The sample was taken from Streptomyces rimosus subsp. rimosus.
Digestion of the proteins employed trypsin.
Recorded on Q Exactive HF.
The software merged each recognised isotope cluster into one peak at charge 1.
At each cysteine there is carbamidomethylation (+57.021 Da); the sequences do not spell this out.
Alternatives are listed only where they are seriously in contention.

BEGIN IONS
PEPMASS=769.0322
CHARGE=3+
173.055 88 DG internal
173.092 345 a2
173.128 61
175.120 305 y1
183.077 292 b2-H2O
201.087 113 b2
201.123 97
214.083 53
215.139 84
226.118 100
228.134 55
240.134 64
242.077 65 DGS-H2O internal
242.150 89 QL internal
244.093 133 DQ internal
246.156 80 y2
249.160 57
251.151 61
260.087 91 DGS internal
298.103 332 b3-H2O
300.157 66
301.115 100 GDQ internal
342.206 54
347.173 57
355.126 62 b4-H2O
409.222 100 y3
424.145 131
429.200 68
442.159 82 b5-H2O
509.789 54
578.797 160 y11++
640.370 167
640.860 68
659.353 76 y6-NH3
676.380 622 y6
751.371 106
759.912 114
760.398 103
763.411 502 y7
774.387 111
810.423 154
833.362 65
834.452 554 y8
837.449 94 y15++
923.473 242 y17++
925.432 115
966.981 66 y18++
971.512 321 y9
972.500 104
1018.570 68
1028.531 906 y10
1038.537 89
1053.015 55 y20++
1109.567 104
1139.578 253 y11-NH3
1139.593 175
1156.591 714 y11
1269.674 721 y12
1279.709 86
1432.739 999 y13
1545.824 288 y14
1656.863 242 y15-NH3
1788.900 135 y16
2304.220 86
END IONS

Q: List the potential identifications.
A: EADGSGDQLYIQGHASPGIYAR
Estimated confidence: 0.99

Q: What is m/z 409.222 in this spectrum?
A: The ion y3 gives the peak at m/z 409.222; it corresponds to the last 3 residues (YAR), charge 1+.

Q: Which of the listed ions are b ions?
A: b2.